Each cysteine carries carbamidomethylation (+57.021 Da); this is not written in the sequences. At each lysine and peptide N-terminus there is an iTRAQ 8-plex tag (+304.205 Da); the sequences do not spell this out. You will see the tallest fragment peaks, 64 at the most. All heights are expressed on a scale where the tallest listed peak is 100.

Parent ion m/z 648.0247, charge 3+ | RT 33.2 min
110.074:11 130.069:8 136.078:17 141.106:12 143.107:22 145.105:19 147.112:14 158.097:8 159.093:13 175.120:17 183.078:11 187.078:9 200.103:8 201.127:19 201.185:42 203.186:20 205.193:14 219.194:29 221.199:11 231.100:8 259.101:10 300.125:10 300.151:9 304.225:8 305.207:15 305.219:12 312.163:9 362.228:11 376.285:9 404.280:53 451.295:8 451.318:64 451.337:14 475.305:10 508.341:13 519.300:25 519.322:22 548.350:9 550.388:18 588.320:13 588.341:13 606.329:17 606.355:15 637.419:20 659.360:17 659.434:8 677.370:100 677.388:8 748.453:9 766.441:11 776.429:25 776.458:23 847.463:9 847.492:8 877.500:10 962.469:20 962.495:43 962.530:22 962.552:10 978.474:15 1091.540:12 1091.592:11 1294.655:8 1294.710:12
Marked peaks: y_1 (451.318) | y_2 (550.388) | y_3 (637.419) | b_1 (404.280) | b_2 (519.300) | b_3 (606.329) | b_4 (677.370) | b_5 (776.458) | b_6 (847.492) | b_7 (962.495) | y_4-H2O (748.453) | b_3-H2O (588.320) | b_4-H2O (659.360) | a_1 (376.285)
Best match: VDSAVADLTESVK 99%
Modified residues: only the fixed ones
Formula: C70[13C]14H144N20[15N]2O29
Calculated monoisotopic mass: 1941.0880 Da
Precursor mass error: -18.4 ppm
Backbone bonds with an ion: 10 of 12
Observed mass: 1941.052 Da
Order not shown by the fragments: L8-E10

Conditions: Derived from Arachis hypogaea. Recorded for this sample: run type: fraction series; material: shell; extract: high-pH reversed-phase peptide fraction; itraq channels: mixed treatment conditions. Digestion was done with trypsin. Mass spectrometer: TripleTOF 5600.